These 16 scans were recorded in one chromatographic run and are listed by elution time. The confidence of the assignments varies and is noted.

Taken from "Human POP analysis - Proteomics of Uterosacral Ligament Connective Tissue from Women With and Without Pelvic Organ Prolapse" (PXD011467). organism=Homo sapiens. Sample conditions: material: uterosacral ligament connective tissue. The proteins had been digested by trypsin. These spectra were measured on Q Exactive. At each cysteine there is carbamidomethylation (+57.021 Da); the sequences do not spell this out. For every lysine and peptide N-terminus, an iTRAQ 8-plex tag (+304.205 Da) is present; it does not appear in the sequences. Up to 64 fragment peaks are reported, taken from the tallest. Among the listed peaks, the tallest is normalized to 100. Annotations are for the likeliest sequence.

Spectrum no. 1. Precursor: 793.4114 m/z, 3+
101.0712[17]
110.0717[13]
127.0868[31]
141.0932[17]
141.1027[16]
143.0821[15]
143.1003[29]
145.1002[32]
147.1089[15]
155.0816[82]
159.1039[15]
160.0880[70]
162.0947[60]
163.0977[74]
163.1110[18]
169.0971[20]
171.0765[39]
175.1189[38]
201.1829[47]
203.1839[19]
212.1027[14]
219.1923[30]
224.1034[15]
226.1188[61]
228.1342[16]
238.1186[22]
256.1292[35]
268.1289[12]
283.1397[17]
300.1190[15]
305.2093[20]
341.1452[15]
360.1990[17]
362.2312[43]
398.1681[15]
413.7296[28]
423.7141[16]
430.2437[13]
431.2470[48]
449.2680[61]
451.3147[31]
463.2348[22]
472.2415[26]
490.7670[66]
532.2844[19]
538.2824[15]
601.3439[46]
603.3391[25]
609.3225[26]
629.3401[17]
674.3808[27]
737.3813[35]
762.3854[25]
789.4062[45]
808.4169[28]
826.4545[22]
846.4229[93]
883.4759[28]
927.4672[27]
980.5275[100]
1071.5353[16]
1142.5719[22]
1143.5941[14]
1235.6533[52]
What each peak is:
y1: 175.1189
y3: 360.1990
y6: 601.3439
y8: 826.4545
y8²⁺: 413.7296
y9: 883.4759
y10: 980.5275
y10²⁺: 490.7670
y13: 1235.6533
b1: 362.2312
b2: 449.2680
b4: 603.3391
b5: 674.3808
b6: 789.4062
b7: 846.4229
b10: 1071.5353
b11: 1142.5719
y11-H2O²⁺: 532.2844
y13-H2O²⁺: 609.3225
int. PG-CO: 127.0868
int. PA-CO: 141.1027
int. PG: 155.0816
int. PA: 169.0971
int. PQ: 226.1188
int. PGT-H2O: 238.1186
int. PGT: 256.1292
int. GPQ: 283.1397
int. PGAD: 341.1452
int. PGADG: 398.1681
imm Q: 101.0712
Best hit: GSPGADGPAGAPGTPGPQGIAGQR via the M+1 peak (confident)
Mods: only the fixed ones
Chemical formula: C93[13C]7H161N32[15N]O34
Monoisotopic mass: 2376.2089 Da
Matched intensity: 55%
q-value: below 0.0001
Observed mass: 2377.212 Da (M+1 peak)
Order not fixed by the main ion series: P3-G4, P8-G10, P12-T14, P17-Q18, G19-A21, G22-Q23

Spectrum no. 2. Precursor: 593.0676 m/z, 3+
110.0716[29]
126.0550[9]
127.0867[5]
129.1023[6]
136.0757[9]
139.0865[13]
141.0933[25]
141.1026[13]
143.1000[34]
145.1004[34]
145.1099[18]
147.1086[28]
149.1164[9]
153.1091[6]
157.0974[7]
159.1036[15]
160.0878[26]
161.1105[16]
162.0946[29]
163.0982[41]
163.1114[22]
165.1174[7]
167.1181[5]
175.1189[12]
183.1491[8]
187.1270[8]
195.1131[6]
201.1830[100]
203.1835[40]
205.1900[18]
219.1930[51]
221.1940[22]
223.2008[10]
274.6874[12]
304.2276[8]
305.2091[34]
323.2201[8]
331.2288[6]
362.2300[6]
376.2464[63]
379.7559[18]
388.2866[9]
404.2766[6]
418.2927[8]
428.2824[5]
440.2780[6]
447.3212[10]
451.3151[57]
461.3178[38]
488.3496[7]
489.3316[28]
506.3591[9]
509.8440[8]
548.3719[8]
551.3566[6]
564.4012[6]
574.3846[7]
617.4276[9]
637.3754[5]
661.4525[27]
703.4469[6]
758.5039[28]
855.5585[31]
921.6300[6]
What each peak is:
y1: 451.3151
y2: 564.4012
y3: 661.4525
y3²⁺: 331.2288
y4: 758.5039
y4²⁺: 379.7559
y5: 855.5585
y5²⁺: 428.2824
b1: 376.2464
b2: 489.3316
b3: 921.6300
b3²⁺: 461.3178
b4²⁺: 509.8440
tag ion: 305.2091
Best hit: ALKPPPIK via the M+1 peak (confident)
Mods: only the fixed ones
Chemical formula: C63[13C]21H146N19[15N]3O18
Monoisotopic mass: 1775.1801 Da
Matched intensity: 31%
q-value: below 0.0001
Observed mass: 1776.181 Da (M+1 peak)
Order not fixed by the main ion series: none

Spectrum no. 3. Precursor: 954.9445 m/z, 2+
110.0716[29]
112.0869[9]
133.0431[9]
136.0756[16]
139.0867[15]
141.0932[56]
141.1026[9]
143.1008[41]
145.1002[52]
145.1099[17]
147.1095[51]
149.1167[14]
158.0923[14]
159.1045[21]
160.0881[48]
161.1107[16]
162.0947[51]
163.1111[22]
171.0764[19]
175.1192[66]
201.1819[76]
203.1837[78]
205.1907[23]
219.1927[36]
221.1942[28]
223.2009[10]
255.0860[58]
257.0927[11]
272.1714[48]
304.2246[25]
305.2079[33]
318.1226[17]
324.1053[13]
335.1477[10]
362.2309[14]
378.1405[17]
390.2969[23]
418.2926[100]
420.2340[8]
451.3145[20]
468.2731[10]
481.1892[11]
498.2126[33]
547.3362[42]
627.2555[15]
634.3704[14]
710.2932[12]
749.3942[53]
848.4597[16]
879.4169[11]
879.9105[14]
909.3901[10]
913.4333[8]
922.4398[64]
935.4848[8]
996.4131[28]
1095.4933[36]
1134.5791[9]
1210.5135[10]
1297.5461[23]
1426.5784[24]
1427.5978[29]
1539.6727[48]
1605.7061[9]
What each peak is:
y1: 175.1192
y2: 335.1477
y3: 498.2126
y4: 627.2555
b1: 418.2926
b2: 547.3362
b3: 634.3704
b4: 749.3942
b5: 848.4597
b6: 935.4848
b8: 1134.5791
y1-NH3: 158.0923
y2-NH3: 318.1226
y3-NH3: 481.1892
y5-CH4SO: 710.2932
y8-CH4SO: 996.4131
y10-CH4SO: 1210.5135
y11-CH4SO: 1297.5461
y12-CH4SO: 1426.5784
a1: 390.2969
parent-CH4SO²⁺: 922.4398
imm R-NH3: 112.0869
imm C(cam): 133.0431
imm Y: 136.0756
Best hit: LESDVSAQM(+15.99)EYCR via the M+1 peak (confident)
Mods: oxidation on M9
Chemical formula: C71[13C]7H126N21[15N]O29S2
Monoisotopic mass: 1906.8708 Da
Matched intensity: 36%
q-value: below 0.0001
Observed mass: 1907.874 Da (M+1 peak)
Order not fixed by the main ion series: A7-Q8

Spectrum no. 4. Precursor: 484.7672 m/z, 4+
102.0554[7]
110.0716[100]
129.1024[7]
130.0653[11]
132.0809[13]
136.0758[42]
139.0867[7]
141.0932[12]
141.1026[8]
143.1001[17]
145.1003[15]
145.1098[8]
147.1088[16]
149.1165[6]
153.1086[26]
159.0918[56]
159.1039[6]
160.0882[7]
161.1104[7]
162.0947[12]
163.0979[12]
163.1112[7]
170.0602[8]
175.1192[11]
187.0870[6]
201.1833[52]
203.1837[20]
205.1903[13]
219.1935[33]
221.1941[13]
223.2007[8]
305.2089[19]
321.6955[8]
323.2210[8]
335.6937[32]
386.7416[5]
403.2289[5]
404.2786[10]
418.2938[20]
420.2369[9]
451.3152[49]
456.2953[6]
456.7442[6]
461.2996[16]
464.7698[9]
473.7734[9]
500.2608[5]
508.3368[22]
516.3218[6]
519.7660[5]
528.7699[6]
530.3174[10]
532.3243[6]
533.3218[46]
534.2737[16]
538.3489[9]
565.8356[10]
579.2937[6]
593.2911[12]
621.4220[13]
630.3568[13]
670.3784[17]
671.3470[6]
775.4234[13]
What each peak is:
y1: 451.3152
b1: 418.2938
b4: 775.4234
b5²⁺: 456.7442
b6²⁺: 500.2608
b7²⁺: 528.7699
b8²⁺: 593.2911
b7-H2O²⁺: 519.7660
imm E: 102.0554
imm H: 110.0716
imm W: 159.0918
tag ion: 305.2089
Best hit: LNENHSGELWK via the M+1 peak (leaning)
Observed mass: 1935.040 Da (M+1 peak)

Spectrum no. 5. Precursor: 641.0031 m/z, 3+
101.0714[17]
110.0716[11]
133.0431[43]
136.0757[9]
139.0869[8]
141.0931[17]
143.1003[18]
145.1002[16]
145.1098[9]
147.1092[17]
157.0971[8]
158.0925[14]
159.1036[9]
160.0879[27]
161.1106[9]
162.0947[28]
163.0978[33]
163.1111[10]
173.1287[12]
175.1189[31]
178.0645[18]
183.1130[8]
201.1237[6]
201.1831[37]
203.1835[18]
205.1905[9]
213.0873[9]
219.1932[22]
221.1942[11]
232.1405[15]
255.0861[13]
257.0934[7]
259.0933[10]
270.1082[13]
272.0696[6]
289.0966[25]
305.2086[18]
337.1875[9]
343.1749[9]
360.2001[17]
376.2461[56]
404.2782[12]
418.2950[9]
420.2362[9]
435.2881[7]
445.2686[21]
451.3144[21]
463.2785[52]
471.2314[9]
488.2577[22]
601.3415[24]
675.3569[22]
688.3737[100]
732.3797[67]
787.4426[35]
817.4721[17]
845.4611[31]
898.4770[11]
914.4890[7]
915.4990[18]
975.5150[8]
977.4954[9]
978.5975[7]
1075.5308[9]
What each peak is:
y1: 175.1189
y2: 232.1405
y3: 360.2001
y4: 488.2577
y5: 601.3415
y6: 688.3737
y7: 787.4426
y8: 915.4990
y9: 1075.5308
b1: 376.2461
b2: 463.2785
b4: 675.3569
b5: 732.3797
b6: 845.4611
y1-NH3: 158.0925
y3-NH3: 343.1749
y4-NH3: 471.2314
y8-NH3: 898.4770
b2-H2O: 445.2686
a2: 435.2881
a6: 817.4721
int. SL-CO: 173.1287
int. SL-H2O: 183.1130
int. SL: 201.1237
int. PD: 213.0873
int. PDG: 270.1082
int. CQ: 289.0966
imm Q: 101.0714
imm C(cam): 133.0431
Best hit: ASPDGLCQVSLQQGR via the M+1 peak (confident)
Mods: only the fixed ones
Chemical formula: C72[13C]7H134N25[15N]O27S
Monoisotopic mass: 1918.9838 Da
Matched intensity: 60%
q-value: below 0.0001
Observed mass: 1919.987 Da (M+1 peak)
Order not fixed by the main ion series: P3-D4

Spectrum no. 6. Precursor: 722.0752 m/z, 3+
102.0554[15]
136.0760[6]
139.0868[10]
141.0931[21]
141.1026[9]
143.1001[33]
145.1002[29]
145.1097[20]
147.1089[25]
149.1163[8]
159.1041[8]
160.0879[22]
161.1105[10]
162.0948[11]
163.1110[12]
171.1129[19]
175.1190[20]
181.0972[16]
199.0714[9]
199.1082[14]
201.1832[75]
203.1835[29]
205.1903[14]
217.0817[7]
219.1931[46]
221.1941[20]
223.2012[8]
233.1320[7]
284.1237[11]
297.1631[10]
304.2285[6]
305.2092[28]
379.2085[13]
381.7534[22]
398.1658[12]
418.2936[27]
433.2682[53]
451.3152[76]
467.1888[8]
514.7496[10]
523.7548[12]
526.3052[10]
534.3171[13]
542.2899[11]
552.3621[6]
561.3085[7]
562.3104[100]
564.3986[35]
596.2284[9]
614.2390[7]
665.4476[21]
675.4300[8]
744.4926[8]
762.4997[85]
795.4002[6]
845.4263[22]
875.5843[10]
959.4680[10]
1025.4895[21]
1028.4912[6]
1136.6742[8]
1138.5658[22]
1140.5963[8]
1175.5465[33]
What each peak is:
y1: 451.3152
y2: 564.3986
y3: 665.4476
y4: 762.4997
y4²⁺: 381.7534
y5: 875.5843
b1: 433.2682
b2: 562.3104
b5: 845.4263
b6: 959.4680
b8: 1175.5465
y4-H2O: 744.4926
b7-H2O: 1028.4912
a2: 534.3171
int. EPG: 284.1237
int. PGEN: 398.1658
int. PGENSE: 614.2390
imm E: 102.0554
tag ion: 305.2092
Best hit: QEPGENSEILPTLK via the M+1 peak (confident)
Mods: only the fixed ones
Chemical formula: C81[13C]14H159N23[15N]2O31
Monoisotopic mass: 2162.2044 Da
Matched intensity: 44%
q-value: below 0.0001
Observed mass: 2163.204 Da (M+1 peak)
Order not fixed by the main ion series: P3-E5, S7-E8

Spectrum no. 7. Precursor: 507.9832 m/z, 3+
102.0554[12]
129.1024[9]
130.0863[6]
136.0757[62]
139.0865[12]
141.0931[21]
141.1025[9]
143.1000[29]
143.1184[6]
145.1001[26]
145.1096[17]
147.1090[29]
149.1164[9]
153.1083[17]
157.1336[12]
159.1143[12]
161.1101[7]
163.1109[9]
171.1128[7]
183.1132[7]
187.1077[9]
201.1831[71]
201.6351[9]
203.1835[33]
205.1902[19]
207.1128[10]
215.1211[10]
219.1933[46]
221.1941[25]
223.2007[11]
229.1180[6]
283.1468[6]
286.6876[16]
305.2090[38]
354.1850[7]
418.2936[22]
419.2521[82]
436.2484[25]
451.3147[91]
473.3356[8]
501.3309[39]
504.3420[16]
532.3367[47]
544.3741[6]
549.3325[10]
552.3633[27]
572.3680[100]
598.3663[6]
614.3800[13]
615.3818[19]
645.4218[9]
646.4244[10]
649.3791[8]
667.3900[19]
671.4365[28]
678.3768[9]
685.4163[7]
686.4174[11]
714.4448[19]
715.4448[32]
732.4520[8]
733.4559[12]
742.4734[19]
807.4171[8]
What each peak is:
y1: 451.3147
y2: 552.3633
y3: 667.3900
b2: 501.3309
b3: 572.3680
b4: 671.4365
b5: 742.4734
y3-H2O: 649.3791
a2: 473.3356
a3: 544.3741
tag ion: 305.2090
Best hit: PVAVALDTK (confident)
Mods: only the fixed ones
Chemical formula: C55[13C]14H120N16[15N]2O19
Monoisotopic mass: 1520.9388 Da
Matched intensity: 28%
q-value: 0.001
Observed mass: 1520.928 Da
Order not fixed by the main ion series: P1-V2

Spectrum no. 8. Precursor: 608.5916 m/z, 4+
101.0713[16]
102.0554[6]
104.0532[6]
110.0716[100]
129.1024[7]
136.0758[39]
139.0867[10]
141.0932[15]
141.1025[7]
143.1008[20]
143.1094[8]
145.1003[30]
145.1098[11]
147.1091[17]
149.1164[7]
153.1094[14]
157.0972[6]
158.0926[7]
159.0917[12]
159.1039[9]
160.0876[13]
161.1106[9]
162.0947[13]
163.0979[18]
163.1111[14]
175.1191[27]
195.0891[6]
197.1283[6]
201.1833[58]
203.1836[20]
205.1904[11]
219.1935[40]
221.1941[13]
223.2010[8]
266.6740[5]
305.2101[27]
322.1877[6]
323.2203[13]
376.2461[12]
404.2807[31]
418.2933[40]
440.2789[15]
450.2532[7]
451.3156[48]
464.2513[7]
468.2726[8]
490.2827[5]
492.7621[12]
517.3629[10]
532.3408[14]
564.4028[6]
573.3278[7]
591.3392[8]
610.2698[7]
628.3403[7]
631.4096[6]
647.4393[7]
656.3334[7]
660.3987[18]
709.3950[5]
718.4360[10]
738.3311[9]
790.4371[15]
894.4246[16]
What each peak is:
y1: 451.3156
y2: 564.4028
b1: 404.2807
b2: 532.3408
b3: 660.3987
imm Q: 101.0713
imm H: 110.0716
tag ion: 305.2101
Best hit: VQQLQISVDQHGDNLK via the M+1 peak (doubtful)
Observed mass: 2430.337 Da (M+1 peak)

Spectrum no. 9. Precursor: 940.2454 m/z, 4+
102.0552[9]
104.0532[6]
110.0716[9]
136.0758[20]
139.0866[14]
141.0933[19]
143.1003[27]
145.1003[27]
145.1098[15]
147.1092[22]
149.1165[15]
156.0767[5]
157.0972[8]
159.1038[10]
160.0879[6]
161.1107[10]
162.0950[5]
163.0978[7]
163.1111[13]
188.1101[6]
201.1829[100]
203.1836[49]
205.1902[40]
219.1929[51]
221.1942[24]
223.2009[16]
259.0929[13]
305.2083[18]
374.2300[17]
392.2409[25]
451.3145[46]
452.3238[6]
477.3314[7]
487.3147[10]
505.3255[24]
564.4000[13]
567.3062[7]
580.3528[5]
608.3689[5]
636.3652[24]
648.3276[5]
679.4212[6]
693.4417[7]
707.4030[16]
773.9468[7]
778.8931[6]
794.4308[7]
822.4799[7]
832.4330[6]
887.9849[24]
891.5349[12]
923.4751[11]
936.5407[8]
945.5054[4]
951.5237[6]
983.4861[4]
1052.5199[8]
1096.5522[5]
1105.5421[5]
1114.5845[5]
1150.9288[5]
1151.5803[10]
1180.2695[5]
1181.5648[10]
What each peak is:
y1: 451.3145
y2: 564.4000
y3: 693.4417
y4: 822.4799
y5: 951.5237
y6: 1114.5845
y7²⁺: 773.9468
b1: 392.2409
b2: 505.3255
b3: 636.3652
b4: 707.4030
b5: 794.4308
b6: 923.4751
b7: 1052.5199
b8: 1181.5648
b2-H2O: 487.3147
a2: 477.3314
a3: 608.3689
imm E: 102.0552
imm M: 104.0532
imm Y: 136.0758
tag ion: 305.2083
Best hit: SLMASEEEYSTKEDKYEEEIK via the M+3 peak (confident)
Mods: only the fixed ones
Chemical formula: C136[13C]28H264N36[15N]4O56S
Monoisotopic mass: 3753.9581 Da
Matched intensity: 31%
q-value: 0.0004
Observed mass: 3756.952 Da (M+3 peak)
Order not fixed by the main ion series: Y9-D14

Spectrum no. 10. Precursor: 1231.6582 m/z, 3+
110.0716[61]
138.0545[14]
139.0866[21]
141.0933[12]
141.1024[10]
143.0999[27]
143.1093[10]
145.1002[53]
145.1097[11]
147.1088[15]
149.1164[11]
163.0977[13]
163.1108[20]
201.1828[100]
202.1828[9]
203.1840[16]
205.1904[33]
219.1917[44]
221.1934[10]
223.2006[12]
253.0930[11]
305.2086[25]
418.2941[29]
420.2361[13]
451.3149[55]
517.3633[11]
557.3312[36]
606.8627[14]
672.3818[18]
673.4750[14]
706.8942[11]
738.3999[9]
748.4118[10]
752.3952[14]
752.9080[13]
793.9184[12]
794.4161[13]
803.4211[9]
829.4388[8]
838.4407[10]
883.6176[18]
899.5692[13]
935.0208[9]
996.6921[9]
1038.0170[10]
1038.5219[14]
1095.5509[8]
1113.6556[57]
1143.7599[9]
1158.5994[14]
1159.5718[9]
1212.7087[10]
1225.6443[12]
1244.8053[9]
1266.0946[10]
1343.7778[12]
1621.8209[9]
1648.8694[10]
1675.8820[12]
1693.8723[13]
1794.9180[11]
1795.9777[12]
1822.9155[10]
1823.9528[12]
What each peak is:
y1: 451.3149
y2: 883.6176
y3: 996.6921
y4: 1143.7599
y5: 1244.8053
y10²⁺: 935.0208
b1: 418.2941
b2: 517.3633
b3: 673.4750
b5: 899.5692
b7: 1113.6556
b7²⁺: 557.3312
b8: 1212.7087
b8²⁺: 606.8627
b9: 1343.7778
b9²⁺: 672.3818
b10²⁺: 752.3952
b12: 1675.8820
b12²⁺: 838.4407
b13: 1822.9155
b15²⁺: 1038.0170
b17²⁺: 1159.5718
b11-H2O²⁺: 793.9184
b11-NH3²⁺: 794.4161
b12-H2O²⁺: 829.4388
b19-NH3²⁺: 1266.0946
int. HD: 253.0930
imm H: 110.0716
tag ion: 305.2086
b15²⁺+i: 1038.5219
Best hit: LVRPEVDVMCTAFHDNEETFLKK via the M+2 peak (confident)
Mods: only the fixed ones
Chemical formula: C143[13C]21H264N41[15N]3O47S2
Monoisotopic mass: 3689.9678 Da
Matched intensity: 47%
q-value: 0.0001
Observed mass: 3691.953 Da (M+2 peak)
Order not fixed by the main ion series: P4-E5, V6-D7, T11-A12, H14-D15, N16-E17

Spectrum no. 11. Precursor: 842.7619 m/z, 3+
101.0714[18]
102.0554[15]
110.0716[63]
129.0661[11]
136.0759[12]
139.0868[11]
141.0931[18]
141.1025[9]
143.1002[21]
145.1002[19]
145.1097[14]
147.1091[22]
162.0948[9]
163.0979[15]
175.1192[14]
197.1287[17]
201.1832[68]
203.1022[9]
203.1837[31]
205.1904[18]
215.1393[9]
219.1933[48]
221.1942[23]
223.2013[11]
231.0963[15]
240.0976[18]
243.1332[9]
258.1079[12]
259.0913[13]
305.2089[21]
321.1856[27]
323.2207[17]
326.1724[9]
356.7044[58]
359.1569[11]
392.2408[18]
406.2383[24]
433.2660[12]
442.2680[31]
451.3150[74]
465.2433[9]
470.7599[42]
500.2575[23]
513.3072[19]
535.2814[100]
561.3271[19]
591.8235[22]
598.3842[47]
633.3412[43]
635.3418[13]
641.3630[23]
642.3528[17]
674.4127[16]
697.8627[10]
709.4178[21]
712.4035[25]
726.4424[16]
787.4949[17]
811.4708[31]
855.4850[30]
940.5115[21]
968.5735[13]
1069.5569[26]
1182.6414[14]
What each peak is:
y1: 175.1192
y4: 500.2575
b1: 433.2660
b2: 561.3271
b3: 674.4127
b4: 787.4949
b8²⁺: 635.3418
imm Q: 101.0714
imm E: 102.0554
imm H: 110.0716
Best hit: QQILHSEEFLSFFDHSTR via the M+1 peak (leaning)
Observed mass: 2525.264 Da (M+1 peak)

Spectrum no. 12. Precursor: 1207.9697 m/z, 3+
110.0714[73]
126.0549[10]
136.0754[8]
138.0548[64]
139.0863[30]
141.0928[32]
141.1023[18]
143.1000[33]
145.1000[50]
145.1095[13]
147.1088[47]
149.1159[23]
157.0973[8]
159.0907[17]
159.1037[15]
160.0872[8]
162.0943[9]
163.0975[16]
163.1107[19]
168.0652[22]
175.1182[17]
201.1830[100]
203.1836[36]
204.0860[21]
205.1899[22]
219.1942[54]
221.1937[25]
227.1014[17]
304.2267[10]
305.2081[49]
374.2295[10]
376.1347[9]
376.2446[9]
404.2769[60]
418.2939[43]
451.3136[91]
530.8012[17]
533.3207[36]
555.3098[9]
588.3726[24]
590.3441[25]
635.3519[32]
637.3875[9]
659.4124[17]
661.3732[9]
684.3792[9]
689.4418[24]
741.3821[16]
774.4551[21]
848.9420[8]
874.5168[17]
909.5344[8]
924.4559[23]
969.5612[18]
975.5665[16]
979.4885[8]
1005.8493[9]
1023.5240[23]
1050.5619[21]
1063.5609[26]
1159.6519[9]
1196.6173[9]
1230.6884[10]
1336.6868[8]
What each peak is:
y1: 451.3136
y2: 588.3726
y3: 659.4124
y5: 909.5344
b1: 404.2769
b3: 590.3441
b4: 661.3732
b5: 774.4551
b9: 1159.6519
b10: 1230.6884
b11²⁺: 684.3792
b14²⁺: 848.9420
imm H: 110.0714
tag ion: 305.2081
Best hit: VADALTNAVAHVDDM(+15.99)PNALSALSDLHAHK via the M+1 peak (tentative) or VADALTNAVAHVDDMP(+15.99)NALSALSDLHAHK via the M+1 peak (doubtful)
Positional isomers that this scan does not fully resolve.
Observed mass: 3620.887 Da (M+1 peak)

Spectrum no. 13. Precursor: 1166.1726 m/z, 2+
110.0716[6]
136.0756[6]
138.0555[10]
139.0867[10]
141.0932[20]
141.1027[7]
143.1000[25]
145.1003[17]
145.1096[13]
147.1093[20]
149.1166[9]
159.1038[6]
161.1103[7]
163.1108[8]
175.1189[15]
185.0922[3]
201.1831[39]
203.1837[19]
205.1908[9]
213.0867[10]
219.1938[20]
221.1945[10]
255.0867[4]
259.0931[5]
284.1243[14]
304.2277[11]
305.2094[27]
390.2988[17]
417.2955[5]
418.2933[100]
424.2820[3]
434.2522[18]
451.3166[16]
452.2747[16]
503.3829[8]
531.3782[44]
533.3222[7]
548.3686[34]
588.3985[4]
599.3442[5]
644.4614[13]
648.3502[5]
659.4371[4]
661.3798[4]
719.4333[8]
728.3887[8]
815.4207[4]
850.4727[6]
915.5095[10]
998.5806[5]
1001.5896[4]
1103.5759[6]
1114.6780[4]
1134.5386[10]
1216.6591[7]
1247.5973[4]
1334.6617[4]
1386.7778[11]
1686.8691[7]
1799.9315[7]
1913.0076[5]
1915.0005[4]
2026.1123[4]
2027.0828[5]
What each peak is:
y1: 175.1189
y5: 648.3502
y8: 915.5095
y10: 1103.5759
y11: 1216.6591
y13: 1386.7778
y15²⁺: 815.4207
y16: 1686.8691
b1: 418.2933
b2: 531.3782
b3: 644.4614
b7: 1001.5896
b8: 1114.6780
b16-NH3: 1913.0076
b17-NH3: 2026.1123
a1: 390.2988
a2: 503.3829
tag ion: 305.2094
Best hit: LIIGQN(+0.98)GILSTPAVSCIIR via the M+1 peak (fairly confident)
Mods: deamidation on N6
Chemical formula: C96[13C]7H180N27[15N]O30S
Monoisotopic mass: 2329.3346 Da
Matched intensity: 38%
Observed mass: 2330.331 Da (M+1 peak)
Order not fixed by the main ion series: Q5-N6, S10-T11, P12-V14, S15-I18

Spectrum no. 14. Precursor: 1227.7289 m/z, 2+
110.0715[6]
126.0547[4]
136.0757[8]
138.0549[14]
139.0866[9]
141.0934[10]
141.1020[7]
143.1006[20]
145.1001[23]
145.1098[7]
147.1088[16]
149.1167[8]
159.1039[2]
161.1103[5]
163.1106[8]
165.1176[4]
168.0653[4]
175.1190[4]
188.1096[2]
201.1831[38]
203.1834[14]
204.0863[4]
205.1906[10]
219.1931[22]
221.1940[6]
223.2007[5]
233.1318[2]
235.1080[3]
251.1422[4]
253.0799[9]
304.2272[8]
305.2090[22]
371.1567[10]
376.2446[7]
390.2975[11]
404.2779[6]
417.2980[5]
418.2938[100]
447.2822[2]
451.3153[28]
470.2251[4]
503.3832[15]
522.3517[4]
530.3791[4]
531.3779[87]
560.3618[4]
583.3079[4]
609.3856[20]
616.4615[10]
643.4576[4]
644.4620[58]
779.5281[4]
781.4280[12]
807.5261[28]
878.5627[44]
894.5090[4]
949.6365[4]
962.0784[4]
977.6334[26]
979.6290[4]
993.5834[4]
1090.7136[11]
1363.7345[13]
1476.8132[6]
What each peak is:
y1: 451.3153
y2: 522.3517
y3: 609.3856
y5: 781.4280
y6: 894.5090
y7: 993.5834
y11: 1363.7345
y12: 1476.8132
b1: 418.2938
b2: 531.3779
b3: 644.4620
b4: 807.5261
b5: 878.5627
b6: 977.6334
b7: 1090.7136
a1: 390.2975
a2: 503.3832
a3: 616.4615
a4: 779.5281
a6: 949.6365
int. YA: 235.1080
int. PTGD: 371.1567
int. PTGDV: 470.2251
int. PTGDVI: 583.3079
imm Y: 136.0757
tag ion: 305.2090
Best hit: LLIYAVLPTGDVIGDSAK via the M+1 peak (confident)
Mods: only the fixed ones
Chemical formula: C99[13C]14H189N25[15N]2O32
Monoisotopic mass: 2452.4402 Da
Matched intensity: 63%
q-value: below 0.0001
Observed mass: 2453.443 Da (M+1 peak)
Order not fixed by the main ion series: P8-D11, G14-D15

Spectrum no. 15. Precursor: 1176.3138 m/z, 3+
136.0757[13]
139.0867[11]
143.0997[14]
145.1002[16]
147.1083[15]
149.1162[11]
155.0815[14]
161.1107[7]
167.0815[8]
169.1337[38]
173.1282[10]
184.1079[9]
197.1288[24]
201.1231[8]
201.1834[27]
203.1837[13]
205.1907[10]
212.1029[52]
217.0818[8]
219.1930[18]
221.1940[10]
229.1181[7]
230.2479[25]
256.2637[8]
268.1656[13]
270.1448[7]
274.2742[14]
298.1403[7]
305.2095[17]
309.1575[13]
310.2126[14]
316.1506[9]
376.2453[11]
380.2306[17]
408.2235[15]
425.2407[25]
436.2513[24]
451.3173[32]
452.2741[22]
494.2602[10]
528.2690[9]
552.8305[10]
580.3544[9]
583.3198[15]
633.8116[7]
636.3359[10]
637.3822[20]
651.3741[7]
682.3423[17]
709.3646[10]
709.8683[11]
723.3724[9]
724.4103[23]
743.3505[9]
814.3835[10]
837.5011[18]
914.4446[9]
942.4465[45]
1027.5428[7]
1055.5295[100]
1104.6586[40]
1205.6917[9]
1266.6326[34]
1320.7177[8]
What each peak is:
y1: 451.3173
y2: 580.3544
y3: 637.3822
y4: 724.4103
y5: 837.5011
y8: 1104.6586
y8²⁺: 552.8305
y9: 1205.6917
y10: 1320.7177
b1: 452.2741
b2: 583.3198
b3: 743.3505
b4: 814.3835
b5: 942.4465
b6: 1055.5295
b8: 1266.6326
a5: 914.4446
int. PGI: 268.1656
int. LDS-H2O: 298.1403
int. PNP: 309.1575
int. PVL: 310.2126
int. LDS: 316.1506
int. PNPV: 408.2235
int. PVLD: 425.2407
int. PNPVLD: 636.3359
tag ion: 305.2095
Best hit: FMCAQLPNPVLDSISIIDTPGILSGEK via the M+3 peak (confident)
Mods: only the fixed ones
Chemical formula: C143[13C]14H259N37[15N]2O47S2
Monoisotopic mass: 3522.8927 Da
Matched intensity: 50%
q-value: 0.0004
Observed mass: 3525.920 Da (M+3 peak)
Order not fixed by the main ion series: P7-N8, P9-I17, P20-I22

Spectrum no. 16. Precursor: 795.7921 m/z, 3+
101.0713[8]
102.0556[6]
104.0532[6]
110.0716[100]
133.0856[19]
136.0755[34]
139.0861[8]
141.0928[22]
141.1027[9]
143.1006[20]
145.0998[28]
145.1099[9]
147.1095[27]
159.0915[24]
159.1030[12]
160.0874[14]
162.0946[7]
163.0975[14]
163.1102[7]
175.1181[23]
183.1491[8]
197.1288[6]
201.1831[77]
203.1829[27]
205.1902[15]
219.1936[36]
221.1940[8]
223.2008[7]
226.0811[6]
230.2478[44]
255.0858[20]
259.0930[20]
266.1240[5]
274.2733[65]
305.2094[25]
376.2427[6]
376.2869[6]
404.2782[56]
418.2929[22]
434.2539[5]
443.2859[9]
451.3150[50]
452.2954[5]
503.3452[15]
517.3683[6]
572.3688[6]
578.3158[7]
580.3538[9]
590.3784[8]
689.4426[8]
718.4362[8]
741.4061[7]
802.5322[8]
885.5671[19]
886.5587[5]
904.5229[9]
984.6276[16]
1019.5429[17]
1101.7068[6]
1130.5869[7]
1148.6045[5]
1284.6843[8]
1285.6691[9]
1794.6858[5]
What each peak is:
y1: 451.3150
y4: 718.4362
y5: 904.5229
y6: 1019.5429
b1: 404.2782
b2: 503.3452
b3: 590.3784
b4: 689.4426
b5: 802.5322
b8: 1101.7068
y7-NH3: 1130.5869
b3-H2O: 572.3688
b6-H2O: 885.5671
b7-H2O: 984.6276
a1: 376.2869
imm Q: 101.0713
imm H: 110.0716
imm W: 159.0915
tag ion: 305.2094
Best hit: VVSVLTVVHQDWLN(-17.03)GK (leaning)
Observed mass: 2384.354 Da